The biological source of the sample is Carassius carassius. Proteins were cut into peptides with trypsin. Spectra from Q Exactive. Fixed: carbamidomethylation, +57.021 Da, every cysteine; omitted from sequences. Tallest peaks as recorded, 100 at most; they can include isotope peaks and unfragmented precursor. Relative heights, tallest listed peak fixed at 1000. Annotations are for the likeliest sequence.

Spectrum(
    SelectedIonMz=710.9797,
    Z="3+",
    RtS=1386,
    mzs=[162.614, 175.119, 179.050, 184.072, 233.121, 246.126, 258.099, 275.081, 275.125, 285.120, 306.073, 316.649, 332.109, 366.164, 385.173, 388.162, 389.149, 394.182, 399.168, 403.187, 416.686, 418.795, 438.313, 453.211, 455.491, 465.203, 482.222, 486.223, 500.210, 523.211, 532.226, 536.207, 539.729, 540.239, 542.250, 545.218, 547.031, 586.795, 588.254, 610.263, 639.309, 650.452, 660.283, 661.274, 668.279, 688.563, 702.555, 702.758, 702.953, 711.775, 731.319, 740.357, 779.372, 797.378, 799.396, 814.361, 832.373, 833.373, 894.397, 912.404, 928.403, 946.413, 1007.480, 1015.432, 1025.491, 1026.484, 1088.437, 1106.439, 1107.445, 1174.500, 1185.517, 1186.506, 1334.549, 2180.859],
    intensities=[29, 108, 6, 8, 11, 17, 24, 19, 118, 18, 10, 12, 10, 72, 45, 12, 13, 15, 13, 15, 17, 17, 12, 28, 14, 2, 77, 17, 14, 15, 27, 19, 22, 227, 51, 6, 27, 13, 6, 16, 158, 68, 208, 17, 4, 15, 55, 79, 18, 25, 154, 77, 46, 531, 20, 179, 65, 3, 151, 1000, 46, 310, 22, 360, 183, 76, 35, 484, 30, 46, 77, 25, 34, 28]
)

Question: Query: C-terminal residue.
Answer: R = arginine.

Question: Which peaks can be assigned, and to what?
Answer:
- y1, 175.119
- y3, 453.211
- y4, 540.239
- y5, 639.309
- y6, 740.357
- y7, 797.378
- y8, 912.404
- y9, 1025.491
- y10, 1185.517
- b2, 275.125
- b3, 403.187
- b4, 532.226
- b5, 660.283
- b6, 731.319
- b6++, 366.164
- b7, 832.373
- b7++, 416.686
- b8, 946.413
- b9, 1106.439
- b10++, 610.263
- b11, 1334.549
- y4-NH3, 523.211
- y7-H2O, 779.372
- y8-H2O, 894.397
- y9-H2O, 1007.480
- b3-H2O, 385.173
- b4-NH3++, 258.099
- b7-H2O, 814.361
- b8-H2O, 928.403
- b8-NH3++, 465.203
- b9-H2O, 1088.437
- b9-NH3++, 545.218
- int. NC, 275.081
- int. NCI, 388.162
- int. CID, 389.149
- b7 M+1, 833.373
- b9 M+1, 1107.445

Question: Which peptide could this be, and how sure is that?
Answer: HHQEQATNCIDGTVSYDR
Conf.: 0.99
Lower-ranked matches: nothing close

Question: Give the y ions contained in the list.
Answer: y1, y3, y4, y5, y6, y7, y8, y9 and y10.

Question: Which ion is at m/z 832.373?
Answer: Peak at m/z 832.373, assigned b7: the first 7 residues (HHQEQAT), charge 1+.

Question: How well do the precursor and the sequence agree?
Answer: Calc. m/z 710.9801, error -0.6 ppm.